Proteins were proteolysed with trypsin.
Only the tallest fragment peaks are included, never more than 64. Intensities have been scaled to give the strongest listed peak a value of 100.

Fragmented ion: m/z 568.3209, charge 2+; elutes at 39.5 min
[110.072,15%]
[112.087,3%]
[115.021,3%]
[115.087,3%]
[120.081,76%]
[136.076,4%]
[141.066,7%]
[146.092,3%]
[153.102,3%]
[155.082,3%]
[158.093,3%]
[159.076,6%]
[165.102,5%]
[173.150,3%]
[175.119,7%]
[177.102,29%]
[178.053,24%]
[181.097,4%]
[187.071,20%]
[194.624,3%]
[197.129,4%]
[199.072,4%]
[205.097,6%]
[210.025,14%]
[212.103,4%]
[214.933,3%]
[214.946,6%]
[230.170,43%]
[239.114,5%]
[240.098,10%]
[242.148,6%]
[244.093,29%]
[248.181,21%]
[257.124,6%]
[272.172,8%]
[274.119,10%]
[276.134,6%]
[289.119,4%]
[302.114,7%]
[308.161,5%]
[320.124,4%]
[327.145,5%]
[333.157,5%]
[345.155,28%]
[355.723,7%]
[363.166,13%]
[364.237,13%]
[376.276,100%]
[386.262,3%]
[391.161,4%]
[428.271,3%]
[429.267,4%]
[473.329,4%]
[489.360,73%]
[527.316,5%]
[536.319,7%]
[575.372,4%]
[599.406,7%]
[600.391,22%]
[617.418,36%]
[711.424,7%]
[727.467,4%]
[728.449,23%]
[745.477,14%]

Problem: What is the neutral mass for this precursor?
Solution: It comes to 1134.627 Da, via (m/z − 1.00728) × 2.

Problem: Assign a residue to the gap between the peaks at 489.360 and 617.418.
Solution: Subtraction gives 128.058, which matches the residue mass of glutamine (Q) (128.059).

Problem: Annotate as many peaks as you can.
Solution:
mz,ion
376.28,y(1)
489.36,y(2)
617.42,y(3)
745.48,y(4)
187.07,b(2)
244.09,b(3)
391.16,b(4)
599.41,y(3)-H2O
600.39,y(3)-NH3
727.47,y(4)-H2O
728.45,y(4)-NH3
159.08,a(2)
363.17,a(4)
177.10,GF-CO internal
205.10,GF internal
242.15,QL internal
257.12,QQ internal
276.13,FQ internal
320.12,DGF internal
333.16,GFQ internal
120.08,immonium F
230.17,whole tag

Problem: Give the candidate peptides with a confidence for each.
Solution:
* ADGFQQLK[TMT6plex] (prob. 0.99)

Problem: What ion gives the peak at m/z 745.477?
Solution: The ion observed at m/z 745.477 is y(4). It represents the last 4 residues (QQLK), charge 1+.

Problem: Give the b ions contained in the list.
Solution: b2, b3 and b4.